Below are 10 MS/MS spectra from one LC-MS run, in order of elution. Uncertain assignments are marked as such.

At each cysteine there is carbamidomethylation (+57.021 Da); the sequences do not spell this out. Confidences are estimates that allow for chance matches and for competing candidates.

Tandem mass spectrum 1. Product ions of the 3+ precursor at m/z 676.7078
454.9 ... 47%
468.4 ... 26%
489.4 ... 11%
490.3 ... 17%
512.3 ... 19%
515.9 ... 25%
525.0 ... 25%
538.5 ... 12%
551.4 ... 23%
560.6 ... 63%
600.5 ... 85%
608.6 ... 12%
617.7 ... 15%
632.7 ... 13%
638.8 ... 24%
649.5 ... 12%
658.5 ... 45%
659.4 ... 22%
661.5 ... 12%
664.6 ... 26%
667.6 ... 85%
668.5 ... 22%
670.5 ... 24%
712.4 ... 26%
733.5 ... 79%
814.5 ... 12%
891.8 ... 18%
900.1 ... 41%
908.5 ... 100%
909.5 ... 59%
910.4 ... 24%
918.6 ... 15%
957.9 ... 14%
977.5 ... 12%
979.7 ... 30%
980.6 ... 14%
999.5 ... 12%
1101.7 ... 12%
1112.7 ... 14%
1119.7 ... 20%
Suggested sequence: IPTQSGLHTLAPVSIHEAR isolated at M+1
Reliability: medium, 80%
Also possible: none of these [very low, 20%]
Interpreted peaks: y(8)++ 454.9; b(9)++ 468.4; y(9)++ 490.3; y(4) 512.3; b(10)-H2O++ 515.9; b(10)++ 525.0; b(11)-H2O++ 551.4; b(11)++ 560.6; b(13)-H2O++ 649.5; b(13)++ 658.5; precursor-H2O+++ 670.5; y(6) 712.4; b(17)++ 891.8; y(17)-H2O++ 900.1; y(8) 908.5; y(8) iso1 909.5; y(18)++ 957.9; y(9) 979.7; y(9) iso1 980.6; b(11)-H2O 1101.7; b(11) 1119.7

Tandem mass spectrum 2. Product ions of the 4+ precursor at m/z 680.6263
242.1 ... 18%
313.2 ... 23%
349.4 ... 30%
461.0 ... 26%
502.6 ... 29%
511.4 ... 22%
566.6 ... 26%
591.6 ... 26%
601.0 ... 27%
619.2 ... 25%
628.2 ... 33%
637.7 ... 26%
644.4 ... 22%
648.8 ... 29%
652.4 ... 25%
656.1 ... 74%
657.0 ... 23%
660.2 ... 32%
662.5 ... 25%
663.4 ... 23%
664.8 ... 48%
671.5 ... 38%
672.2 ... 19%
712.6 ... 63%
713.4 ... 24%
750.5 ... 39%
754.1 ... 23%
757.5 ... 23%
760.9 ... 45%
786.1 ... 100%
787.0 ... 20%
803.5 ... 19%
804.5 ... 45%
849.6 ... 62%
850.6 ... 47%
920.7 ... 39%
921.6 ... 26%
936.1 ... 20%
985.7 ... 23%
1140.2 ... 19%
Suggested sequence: LQAKPVIVATQM(+15.99)LESM(+15.99)IHAPRPTR
Reliability: high, 99%
Also possible: none found
Interpreted peaks: b(2) 242.1; b(3) 313.2; y(6)++ 349.4; b(9)++ 461.0; b(10)++ or y(4)-H2O 511.4; y(10)++ 591.6; y(15)+++ 601.0; b(12)++ 648.8; y(11)++ 656.1; y(12)++ 712.6; b(7) 750.5; y(20)+++ or b(14)-H2O++ 760.9; y(13)++ 786.1; y(21)+++ 803.5; b(15)-H2O++ 804.5; b(8) 849.6; b(9) 920.7; b(9) iso1 921.6; y(16)++ 936.1; y(17)++ 985.7; y(20)++ 1140.2

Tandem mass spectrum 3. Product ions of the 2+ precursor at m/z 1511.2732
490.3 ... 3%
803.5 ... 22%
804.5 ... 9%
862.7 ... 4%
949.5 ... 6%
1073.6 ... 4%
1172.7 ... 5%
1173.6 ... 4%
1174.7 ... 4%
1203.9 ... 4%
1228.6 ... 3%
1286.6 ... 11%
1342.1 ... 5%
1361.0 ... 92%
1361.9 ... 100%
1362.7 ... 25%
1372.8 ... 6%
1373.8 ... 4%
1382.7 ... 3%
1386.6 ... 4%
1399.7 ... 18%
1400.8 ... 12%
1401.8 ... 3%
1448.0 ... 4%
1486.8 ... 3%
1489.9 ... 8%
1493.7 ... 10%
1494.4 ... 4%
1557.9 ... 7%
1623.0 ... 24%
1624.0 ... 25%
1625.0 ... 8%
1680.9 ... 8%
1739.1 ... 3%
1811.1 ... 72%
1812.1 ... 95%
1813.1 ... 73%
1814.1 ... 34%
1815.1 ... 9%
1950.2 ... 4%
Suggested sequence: LHAEPGEKPNPNDHLGLHFDLTVPFAR
Reliability: fairly high, 90%
Also possible: none found
Interpreted peaks: y(4) 490.3; y(7) 803.5; y(7) iso1 804.5; b(10) 1073.6; y(22)-H2O++ 1228.6; y(23)++ 1286.6; y(12) 1372.8; y(12) iso1 1373.8; b(13)-NH3 1382.7; b(13) 1399.7; b(13) iso1 1400.8; y(14) 1623.0; y(14) iso1 1624.0

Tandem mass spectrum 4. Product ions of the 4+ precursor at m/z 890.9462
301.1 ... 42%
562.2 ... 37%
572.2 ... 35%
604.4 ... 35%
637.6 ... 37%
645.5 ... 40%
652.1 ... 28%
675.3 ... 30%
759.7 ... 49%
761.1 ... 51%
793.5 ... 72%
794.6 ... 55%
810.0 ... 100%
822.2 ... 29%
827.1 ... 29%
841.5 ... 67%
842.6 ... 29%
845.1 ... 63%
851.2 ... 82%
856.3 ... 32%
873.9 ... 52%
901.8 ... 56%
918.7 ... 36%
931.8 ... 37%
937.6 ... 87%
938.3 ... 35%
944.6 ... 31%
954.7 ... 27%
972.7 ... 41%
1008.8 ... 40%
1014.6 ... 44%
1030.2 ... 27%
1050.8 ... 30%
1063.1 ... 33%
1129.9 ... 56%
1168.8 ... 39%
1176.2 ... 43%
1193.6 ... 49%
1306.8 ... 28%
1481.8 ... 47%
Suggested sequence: NM(+15.99)ITGAAQM(+15.99)DGAILVVAATDGPMPQTHEHVLLAR
Reliability: fairly high, 90%
Also possible: none found
Interpreted peaks: b(6) 604.4; b(7) 675.3; y(14)++ 793.5; y(24)-H2O+++ 827.1; b(17)++ 845.1; y(15)++ 851.2; y(18)++ 972.7; y(31)+++ 1063.1; b(33)+++ 1129.9; b(12) 1193.6

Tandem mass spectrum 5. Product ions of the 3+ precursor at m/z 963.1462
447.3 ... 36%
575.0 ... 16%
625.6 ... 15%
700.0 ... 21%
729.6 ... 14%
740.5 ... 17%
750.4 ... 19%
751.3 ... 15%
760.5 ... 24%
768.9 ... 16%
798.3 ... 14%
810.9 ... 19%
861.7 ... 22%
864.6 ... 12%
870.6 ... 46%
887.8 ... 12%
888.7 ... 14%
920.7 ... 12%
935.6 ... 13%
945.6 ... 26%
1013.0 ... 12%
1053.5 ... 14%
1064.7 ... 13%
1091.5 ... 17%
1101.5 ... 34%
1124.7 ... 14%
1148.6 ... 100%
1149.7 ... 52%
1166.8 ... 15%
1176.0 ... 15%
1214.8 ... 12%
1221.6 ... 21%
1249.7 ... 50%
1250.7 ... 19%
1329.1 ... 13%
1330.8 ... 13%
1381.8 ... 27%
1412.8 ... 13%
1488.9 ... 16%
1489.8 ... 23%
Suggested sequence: RNILENPTWYTSYTPYQAEISQGR
Reliability: fairly high, 90%
Also possible: none found
Interpreted peaks: y(4) 447.3; y(10)++ 575.0; y(11)++ 625.6; b(12)-H2O++ 729.6; b(6) 740.5; y(13)++ 750.4; y(7) 760.5; b(13)-H2O++ 810.9; b(14)-H2O++ 861.7; b(14)++ 870.6; b(17)++ 1064.7; b(9) 1124.7; y(10) 1148.6; y(10) iso1 1149.7; b(20)++ 1221.6; y(11) 1249.7; y(11) iso1 1250.7; b(22)++ 1329.1; y(12) 1412.8

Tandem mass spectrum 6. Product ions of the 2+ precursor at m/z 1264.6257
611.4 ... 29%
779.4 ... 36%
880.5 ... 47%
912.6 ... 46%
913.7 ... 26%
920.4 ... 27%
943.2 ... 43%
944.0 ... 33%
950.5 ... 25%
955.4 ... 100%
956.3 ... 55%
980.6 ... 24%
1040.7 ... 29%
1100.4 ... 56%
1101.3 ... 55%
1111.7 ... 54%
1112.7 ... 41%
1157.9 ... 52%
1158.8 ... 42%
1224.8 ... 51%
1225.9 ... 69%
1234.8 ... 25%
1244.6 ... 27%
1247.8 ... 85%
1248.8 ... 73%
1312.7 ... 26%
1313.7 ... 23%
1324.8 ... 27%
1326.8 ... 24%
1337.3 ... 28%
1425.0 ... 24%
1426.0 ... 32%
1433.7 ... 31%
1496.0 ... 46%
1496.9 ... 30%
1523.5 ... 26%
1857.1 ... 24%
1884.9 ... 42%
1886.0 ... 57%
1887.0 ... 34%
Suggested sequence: TNDVAGDGTTTATVLAQAMVHEGLR
Reliability: fairly high, 90%
Also possible: none found
Interpreted peaks: y(5) 611.4; y(8) 912.6; y(8) iso1 913.7; y(9) 1040.7; y(10) 1111.7; y(10) iso1 1112.7; y(11) 1224.8; y(13) 1425.0; y(14) 1496.0; y(14) iso1 1496.9

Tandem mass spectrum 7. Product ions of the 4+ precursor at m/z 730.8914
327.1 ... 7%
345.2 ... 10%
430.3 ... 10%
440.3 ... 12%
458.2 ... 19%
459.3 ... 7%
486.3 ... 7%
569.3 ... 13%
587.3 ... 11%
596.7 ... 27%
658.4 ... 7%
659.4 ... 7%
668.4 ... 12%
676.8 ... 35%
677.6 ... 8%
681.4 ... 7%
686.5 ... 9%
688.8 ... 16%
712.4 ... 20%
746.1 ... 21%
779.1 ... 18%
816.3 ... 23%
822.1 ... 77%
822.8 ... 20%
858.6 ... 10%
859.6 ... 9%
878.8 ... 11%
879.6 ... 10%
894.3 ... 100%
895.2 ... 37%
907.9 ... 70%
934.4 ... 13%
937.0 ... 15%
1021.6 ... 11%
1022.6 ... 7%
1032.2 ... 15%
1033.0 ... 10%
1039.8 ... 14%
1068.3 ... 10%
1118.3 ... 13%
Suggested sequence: LSSGIEVTAYIPGIGHNLQEHSMVLVR
Reliability: fairly high, 90%
Also possible: none found
Interpreted peaks: b(4)-H2O 327.1; b(4) 345.2; b(5)-H2O 440.3; b(5) 458.2; b(5) iso1 459.3; y(4) 486.3; b(6)-H2O 569.3; b(6) 587.3; a(7) 658.4; b(7)-H2O 668.4; b(7) or y(6)-H2O 686.5; y(19)+++ 712.4; y(20)+++ 746.1; y(21)+++ 779.1; y(22)+++ 822.1; b(9) 858.6; y(24)+++ 878.8; y(16)++ 894.3; y(25)+++ 907.9; b(10) 1021.6; b(10) iso1 1022.6; y(20)++ 1118.3

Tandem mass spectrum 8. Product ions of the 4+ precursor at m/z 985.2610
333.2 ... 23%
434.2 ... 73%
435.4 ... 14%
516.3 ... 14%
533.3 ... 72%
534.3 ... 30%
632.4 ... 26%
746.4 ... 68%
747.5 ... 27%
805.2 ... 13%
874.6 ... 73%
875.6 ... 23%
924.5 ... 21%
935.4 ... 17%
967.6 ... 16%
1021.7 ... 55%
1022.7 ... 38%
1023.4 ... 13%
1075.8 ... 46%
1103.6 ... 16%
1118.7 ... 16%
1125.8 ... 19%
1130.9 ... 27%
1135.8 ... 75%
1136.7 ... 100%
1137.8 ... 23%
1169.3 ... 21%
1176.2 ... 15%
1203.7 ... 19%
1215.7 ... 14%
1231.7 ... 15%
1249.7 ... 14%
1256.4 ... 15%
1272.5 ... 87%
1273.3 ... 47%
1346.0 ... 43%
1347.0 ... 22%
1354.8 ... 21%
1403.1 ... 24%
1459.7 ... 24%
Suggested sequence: TYLGVIEDESGLHYLRPETAQGIFINFQNVVTSAR
Reliability: fairly high, 90%
Also possible: none found
Interpreted peaks: y(3) 333.2; y(4) 434.2; y(4) iso1 435.4; b(5)-H2O or y(5)-NH3 516.3; y(5) 533.3; y(6) 632.4; y(7) 746.4; y(7) iso1 747.5; y(8) 874.6; y(8) iso1 875.6; b(25)+++ 935.4; y(9) 1021.7; y(9) iso1 1022.7; b(22)++ 1215.7; y(11)-NH3 or b(33)+++ 1231.7; b(23)++ 1272.5; b(24)++ 1346.0

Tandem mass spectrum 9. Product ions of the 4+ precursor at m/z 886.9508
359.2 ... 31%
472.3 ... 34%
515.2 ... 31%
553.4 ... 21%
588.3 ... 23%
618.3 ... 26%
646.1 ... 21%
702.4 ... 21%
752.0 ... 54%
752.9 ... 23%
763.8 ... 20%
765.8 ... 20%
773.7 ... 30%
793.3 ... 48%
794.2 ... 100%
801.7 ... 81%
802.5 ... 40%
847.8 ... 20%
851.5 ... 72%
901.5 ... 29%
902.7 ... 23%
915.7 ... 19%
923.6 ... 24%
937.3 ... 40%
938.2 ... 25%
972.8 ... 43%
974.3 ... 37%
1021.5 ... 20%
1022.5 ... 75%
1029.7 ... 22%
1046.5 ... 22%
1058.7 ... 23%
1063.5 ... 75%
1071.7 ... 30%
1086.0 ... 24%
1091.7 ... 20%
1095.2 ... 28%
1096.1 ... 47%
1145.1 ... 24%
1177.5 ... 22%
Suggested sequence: NMITGAAQM(+15.99)DGAILVVAATDGPMPQTHEHVLLAR
Reliability: medium, 65%
Also possible: NM(+15.99)ITGAAQMDGAILVVAATDGPMPQTHEHVLLAR [very low, 25%]
Interpreted peaks (top candidate): y(3) or b(3) 359.2; y(4) 472.3; y(5)-H2O 553.4; b(6) 588.3; b(14)++ 702.4; y(14)++ 793.3; y(16)++ 901.5; y(17)++ 937.3; y(18)++ 972.8; y(8) 974.3; y(19)++ 1022.5; y(20)++ 1071.7; b(12) 1177.5

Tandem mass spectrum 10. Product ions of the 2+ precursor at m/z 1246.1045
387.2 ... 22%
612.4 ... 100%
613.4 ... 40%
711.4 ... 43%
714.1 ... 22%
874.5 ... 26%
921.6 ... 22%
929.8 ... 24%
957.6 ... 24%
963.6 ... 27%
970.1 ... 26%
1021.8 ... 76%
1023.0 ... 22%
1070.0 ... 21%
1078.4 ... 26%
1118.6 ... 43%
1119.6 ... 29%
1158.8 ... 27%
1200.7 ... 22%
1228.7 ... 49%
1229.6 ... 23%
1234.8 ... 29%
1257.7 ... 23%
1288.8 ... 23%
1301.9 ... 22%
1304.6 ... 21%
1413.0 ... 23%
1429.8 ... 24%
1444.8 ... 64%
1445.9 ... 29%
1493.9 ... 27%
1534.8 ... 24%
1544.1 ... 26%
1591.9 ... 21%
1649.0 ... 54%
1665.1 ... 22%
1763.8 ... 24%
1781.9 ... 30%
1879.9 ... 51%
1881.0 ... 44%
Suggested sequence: WTQSILDLMDAVDEYVPQPDR
Reliability: fairly high, 90%
Also possible: none found
Interpreted peaks: y(3) 387.2; y(5) 612.4; y(5) iso1 613.4; y(6) 711.4; y(7) 874.5; b(8) 957.6; y(9) 1118.6; y(9) iso1 1119.6; y(10)-NH3 1200.7; b(11)-NH3 1257.7; y(11) 1288.8; y(13) 1534.8; b(15)-NH3 1763.8; b(16) 1879.9; b(16) iso1 1881.0

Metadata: The specimen is from Cutibacterium granulosum DSM 20700. The peptides result from digestion with trypsin. The instrument was Orbitrap Fusion Lumos, and the fragmentation method was CID. Low-resolution MS/MS; allow 0.5 m/z on fragment masses.